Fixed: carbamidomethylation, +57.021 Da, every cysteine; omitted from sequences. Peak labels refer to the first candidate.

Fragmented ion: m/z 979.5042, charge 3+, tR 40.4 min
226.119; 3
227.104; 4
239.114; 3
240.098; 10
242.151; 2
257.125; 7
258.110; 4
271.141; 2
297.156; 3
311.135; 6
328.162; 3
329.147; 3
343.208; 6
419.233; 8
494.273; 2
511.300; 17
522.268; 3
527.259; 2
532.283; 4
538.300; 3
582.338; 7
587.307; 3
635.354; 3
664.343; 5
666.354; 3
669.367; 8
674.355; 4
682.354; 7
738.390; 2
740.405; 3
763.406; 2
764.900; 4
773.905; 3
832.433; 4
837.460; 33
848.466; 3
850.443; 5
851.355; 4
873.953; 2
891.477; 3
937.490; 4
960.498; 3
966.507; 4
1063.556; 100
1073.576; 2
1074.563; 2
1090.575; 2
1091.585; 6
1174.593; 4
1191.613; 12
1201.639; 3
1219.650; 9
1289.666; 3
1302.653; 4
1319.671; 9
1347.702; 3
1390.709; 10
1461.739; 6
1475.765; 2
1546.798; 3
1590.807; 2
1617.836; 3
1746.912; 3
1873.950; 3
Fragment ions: {"y3": 343.208, "y5": 511.300, "y6": 582.338, "y7": 669.367, "y8": 740.405, "y9": 837.460, "y9++": 419.233, "y10": 966.507, "y11": 1063.556, "y11++": 532.283, "y12": 1191.613, "y13": 1319.671, "y14": 1390.709, "y15": 1461.739, "b2": 258.110, "b3": 329.147, "b6": 682.354, "b8": 850.443, "b10": 1091.585, "b11": 1219.650, "b12": 1347.702, "b12++": 674.355, "b13": 1475.765, "b13++": 738.390, "b14": 1546.798, "b14++": 773.905, "b15": 1617.836, "b17": 1873.950, "b17++": 937.490, "y5-NH3": 494.273, "y12-NH3": 1174.593, "y12-H2O++": 587.307, "y13-NH3": 1302.653, "b2-H2O": 240.098, "b3-H2O": 311.135, "b6-H2O": 664.343, "b8-H2O": 832.433, "b9-H2O": 960.498, "b10-H2O": 1073.576, "b10-NH3": 1074.563, "b11-H2O": 1201.639, "b14-H2O++": 764.900, "int. PQ": 226.119, "int. PE": 227.104, "int. QL": 242.151, "int. QQ": 257.125, "int. QAA": 271.141, "int. QPA": 297.156, "int. QQA": 328.162, "int. PQPAQ": 522.268, "int. PAQLQ": 538.300, "int. PQPAQL": 635.354, "int. PAQLQQ": 666.354}
Candidate: EQAKPQPAQLQQQAAQQPEPASAPAPAR
Estimated confidence: 99%
Mods: none | Formula: C125H202N40O42 | Calculated mass: 2935.4900 Da | Error: +0.3 ppm | Share of listed intensity explained: 93% | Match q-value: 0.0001 | Source protein: Uncharacterized protein (CHLRE_07g329000v5, A8IHE9) | Residues: 16-43 | Organism: Chlamydomonas reinhardtii | Precursor neutral mass: 2935.491 Da

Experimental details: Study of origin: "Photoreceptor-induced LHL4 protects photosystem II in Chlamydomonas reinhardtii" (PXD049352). The specimen is from Chlamydomonas reinhardtii. Digestion was done with trypsin. Instrument for these spectra: Orbitrap Exploris 480.